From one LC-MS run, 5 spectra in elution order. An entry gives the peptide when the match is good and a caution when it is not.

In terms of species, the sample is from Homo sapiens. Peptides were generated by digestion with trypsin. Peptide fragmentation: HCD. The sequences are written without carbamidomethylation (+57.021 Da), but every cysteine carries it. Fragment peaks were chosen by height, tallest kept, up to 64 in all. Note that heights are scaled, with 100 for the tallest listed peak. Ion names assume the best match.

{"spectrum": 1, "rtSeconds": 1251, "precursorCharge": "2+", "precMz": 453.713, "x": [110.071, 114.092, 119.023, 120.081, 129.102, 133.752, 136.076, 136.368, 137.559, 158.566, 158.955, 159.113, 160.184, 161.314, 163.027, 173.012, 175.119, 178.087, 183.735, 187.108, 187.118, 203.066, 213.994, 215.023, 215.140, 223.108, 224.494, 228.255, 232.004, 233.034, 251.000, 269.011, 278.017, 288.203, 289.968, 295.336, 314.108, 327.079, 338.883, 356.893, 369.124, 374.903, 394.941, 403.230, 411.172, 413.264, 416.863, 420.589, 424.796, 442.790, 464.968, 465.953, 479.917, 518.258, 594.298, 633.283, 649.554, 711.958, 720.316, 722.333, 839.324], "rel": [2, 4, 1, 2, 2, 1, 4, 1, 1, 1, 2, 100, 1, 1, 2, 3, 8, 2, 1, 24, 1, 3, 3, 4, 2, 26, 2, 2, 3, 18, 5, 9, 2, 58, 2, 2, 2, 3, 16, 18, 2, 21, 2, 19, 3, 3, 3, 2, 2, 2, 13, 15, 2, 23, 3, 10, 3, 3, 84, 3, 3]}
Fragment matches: {"159.11": "a2", "720.32": "y6", "288.20": "y2", "187.11": "b2", "518.26": "y4", "403.23": "y3", "633.28": "y5", "175.12": "y1", "203.07": "int. SD"}
Ranked matches:
1. SVSDN[+0.9840]DIR, probability 0.99
Source protein: Transitional endoplasmic reticulum ATPase (VCP, P55072) | Organism: Homo sapiens | Residues the ladder does not order: S1-V2

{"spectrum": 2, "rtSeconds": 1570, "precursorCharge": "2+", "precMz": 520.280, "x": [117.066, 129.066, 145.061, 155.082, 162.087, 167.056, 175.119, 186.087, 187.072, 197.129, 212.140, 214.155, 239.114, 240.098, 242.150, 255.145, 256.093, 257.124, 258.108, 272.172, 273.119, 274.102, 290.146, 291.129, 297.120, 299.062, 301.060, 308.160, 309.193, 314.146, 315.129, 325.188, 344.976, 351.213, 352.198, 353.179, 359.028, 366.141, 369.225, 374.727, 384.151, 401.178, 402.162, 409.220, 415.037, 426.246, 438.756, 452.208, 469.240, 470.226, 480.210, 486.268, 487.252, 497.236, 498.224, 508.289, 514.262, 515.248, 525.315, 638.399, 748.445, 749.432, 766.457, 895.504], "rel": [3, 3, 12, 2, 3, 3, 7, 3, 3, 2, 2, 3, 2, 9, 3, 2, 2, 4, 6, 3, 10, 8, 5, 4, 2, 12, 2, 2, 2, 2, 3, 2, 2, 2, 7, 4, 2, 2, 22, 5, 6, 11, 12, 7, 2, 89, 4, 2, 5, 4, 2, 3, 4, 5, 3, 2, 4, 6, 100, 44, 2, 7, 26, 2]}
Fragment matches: {"525.32": "y5", "426.25": "y4", "638.40": "y6", "766.46": "y7", "369.23": "y3", "402.16": "b4", "145.06": "b2", "274.10": "b3", "352.20": "y3-NH3", "175.12": "y1", "409.22": "y4-NH3", "749.43": "y7-NH3", "384.15": "b4-H2O", "258.11": "int. Q[+0.9840]Q", "515.25": "b5", "497.24": "b5-H2O", "487.25": "a5", "117.07": "a2", "187.07": "int. GQ[+0.9840]", "272.17": "y2", "315.13": "int. GQ[+0.9840]Q", "214.16": "int. QI-CO", "242.15": "int. QI", "498.22": "b5-NH3", "255.15": "y2-NH3", "256.09": "b3-H2O", "351.21": "y3-H2O", "508.29": "y5-NH3", "155.08": "int. GP", "895.50": "y8"}
Ranked matches:
1. SGQ[+0.9840]QIVGPPR, probability 0.99
Source protein: NSFL1 cofactor p47 (NSFL1C, Q9UNZ2) | Organism: Homo sapiens | Residues the ladder does not order: S1-G2

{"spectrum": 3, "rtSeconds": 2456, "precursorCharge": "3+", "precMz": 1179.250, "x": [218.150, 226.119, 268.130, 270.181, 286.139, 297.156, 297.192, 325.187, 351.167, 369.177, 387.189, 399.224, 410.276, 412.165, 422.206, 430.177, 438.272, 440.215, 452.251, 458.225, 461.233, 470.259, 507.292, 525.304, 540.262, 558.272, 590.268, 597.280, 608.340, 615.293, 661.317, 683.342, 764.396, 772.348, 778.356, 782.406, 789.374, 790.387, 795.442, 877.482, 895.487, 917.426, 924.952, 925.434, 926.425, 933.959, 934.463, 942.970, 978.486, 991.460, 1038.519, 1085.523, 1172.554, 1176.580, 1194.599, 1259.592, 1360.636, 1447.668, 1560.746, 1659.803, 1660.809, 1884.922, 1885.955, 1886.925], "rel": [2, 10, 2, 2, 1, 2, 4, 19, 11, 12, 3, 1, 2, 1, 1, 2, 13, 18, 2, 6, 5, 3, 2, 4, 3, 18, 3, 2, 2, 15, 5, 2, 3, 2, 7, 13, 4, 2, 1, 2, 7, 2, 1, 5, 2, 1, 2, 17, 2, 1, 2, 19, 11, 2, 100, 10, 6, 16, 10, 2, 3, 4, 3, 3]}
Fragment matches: {"1085.52": "y10", "325.19": "int. PQV", "942.97": "y18^2", "1447.67": "y14", "438.27": "int. PQVL", "1172.55": "y11", "1560.75": "y15", "1259.59": "y12", "1360.64": "y13", "461.23": "y4", "661.32": "y6", "1884.92": "y18", "525.30": "int. PQVLS", "789.37": "y7", "1660.81": "y16+i", "218.15": "y2", "934.46": "y18-NH3^2", "917.43": "y8", "978.49": "y19^2", "772.35": "y7-NH3", "1659.80": "y16", "297.16": "int. APQ", "933.96": "y18-H2O^2"}
Ranked matches:
1. GAFKAFTGEGQKLGSTAPQVLSTSSPAQQAENEAK, probability 0.90
Source protein: NSFL1 cofactor p47 (NSFL1C, Q9UNZ2) | Organism: Homo sapiens | Residues the ladder does not order: G1-T16, P18-Q19, P26-A27, A30-E31, N32-E33, A34-K35

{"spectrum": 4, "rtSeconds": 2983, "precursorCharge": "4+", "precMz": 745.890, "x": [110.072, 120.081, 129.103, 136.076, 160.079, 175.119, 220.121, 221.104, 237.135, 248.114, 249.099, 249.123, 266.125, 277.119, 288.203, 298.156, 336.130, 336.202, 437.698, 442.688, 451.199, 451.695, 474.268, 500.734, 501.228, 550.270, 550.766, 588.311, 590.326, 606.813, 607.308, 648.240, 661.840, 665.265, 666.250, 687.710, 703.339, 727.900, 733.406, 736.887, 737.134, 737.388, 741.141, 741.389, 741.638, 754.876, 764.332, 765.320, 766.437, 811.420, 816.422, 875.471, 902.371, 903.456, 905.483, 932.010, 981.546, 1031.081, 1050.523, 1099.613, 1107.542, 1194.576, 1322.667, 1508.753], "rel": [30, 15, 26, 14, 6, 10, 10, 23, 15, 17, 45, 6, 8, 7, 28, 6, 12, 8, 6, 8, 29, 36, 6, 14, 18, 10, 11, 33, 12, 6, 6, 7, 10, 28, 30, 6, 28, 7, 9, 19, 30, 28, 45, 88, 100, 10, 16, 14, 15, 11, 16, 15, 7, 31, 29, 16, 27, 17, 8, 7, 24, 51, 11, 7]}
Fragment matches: {"741.64": "prec-NH3^4+i", "741.39": "prec-NH3^4", "1194.58": "y11", "249.10": "b2-NH3", "741.14": "prec-H2O^4", "451.70": "b8-NH3^2", "588.31": "y5", "903.46": "y8", "110.07": "H immonium", "666.25": "b6-NH3", "451.20": "b8-H2O^2", "905.48": "y24^3", "665.27": "b6-H2O", "288.20": "y2", "703.34": "y6", "981.55": "y17^2", "1107.54": "y10", "501.23": "b9-NH3^2", "1031.08": "y18^2", "248.11": "b2-H2O", "932.01": "y16^2", "764.33": "b7-H2O", "816.42": "y7", "766.44": "y20^3", "120.08": "F immonium", "875.47": "y15^2", "237.14": "int. VH", "500.73": "b9-H2O^2", "765.32": "b7-NH3", "336.13": "b3-NH3", "550.77": "b10-NH3^2", "1322.67": "y12", "811.42": "y14^2", "754.88": "y13^2", "550.27": "b10-H2O^2", "175.12": "y1", "661.84": "y12^2", "733.41": "y19^3", "266.13": "b2", "1050.52": "y9", "336.20": "int. VHV", "902.37": "b8-NH3", "1099.61": "y19^2", "727.90": "b13-NH3^2", "1508.75": "y13", "607.31": "b11-NH3^2", "474.27": "y4", "606.81": "b11-H2O^2"}
Ranked matches:
1. QHSSQDVHVVLKLWKSGFSLDNGELR via the M+1 peak, probability 0.75
2. QHSSQ[+0.9840]DVHVVLKLWKSGFSLDNGELR, probability 0.10
The extra dalton could be deamidation or an isotope peak.
Source protein: NSFL1 cofactor p47 (NSFL1C, Q9UNZ2) | Organism: Homo sapiens

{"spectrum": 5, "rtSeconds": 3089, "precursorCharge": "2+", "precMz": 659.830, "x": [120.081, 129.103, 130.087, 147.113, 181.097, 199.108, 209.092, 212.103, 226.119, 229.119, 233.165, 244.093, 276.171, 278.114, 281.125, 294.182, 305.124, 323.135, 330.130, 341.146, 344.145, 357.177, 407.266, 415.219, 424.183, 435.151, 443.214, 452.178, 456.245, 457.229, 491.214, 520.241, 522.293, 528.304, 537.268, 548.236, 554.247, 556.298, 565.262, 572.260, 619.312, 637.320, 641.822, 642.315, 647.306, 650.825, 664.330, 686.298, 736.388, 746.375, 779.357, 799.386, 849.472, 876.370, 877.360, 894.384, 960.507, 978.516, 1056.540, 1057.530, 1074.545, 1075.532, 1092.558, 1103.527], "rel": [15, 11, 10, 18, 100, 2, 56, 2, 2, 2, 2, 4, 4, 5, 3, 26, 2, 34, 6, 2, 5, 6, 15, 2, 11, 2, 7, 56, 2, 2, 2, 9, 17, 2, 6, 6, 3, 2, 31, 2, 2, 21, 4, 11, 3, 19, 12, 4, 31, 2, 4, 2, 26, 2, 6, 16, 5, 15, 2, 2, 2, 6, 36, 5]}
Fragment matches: {"452.18": "b4-H2O", "209.09": "b2-H2O", "1092.56": "y9", "323.14": "b3-H2O", "736.39": "y6", "565.26": "b5-H2O", "294.18": "y2", "849.47": "y7", "637.32": "y5", "650.83": "prec-H2O^2", "147.11": "y1", "522.29": "y4", "894.38": "b8-H2O", "120.08": "F immonium", "407.27": "y3", "978.52": "y8", "664.33": "b6-H2O", "129.10": "y1-H2O", "130.09": "y1-NH3", "443.21": "int. LVDD", "357.18": "int. NEL", "330.13": "int. VDD", "1075.53": "y9-NH3", "344.15": "int. DDL", "960.51": "y8-H2O", "276.17": "y2-H2O", "244.09": "int. NE", "779.36": "b7-H2O", "491.21": "int. DDLF", "619.31": "y5-H2O", "456.25": "int. NELV", "212.10": "int. PN", "341.15": "b3", "1074.55": "y9-H2O", "199.11": "a2", "229.12": "int. DL", "457.23": "int. ELVD"}
Ranked matches:
1. [+42.0106]-SPNELVDDLFK, probability 0.99
Source protein: NSFL1 cofactor p47 (NSFL1C, Q9UNZ2) | Organism: Homo sapiens | Residues the ladder does not order: S1-P2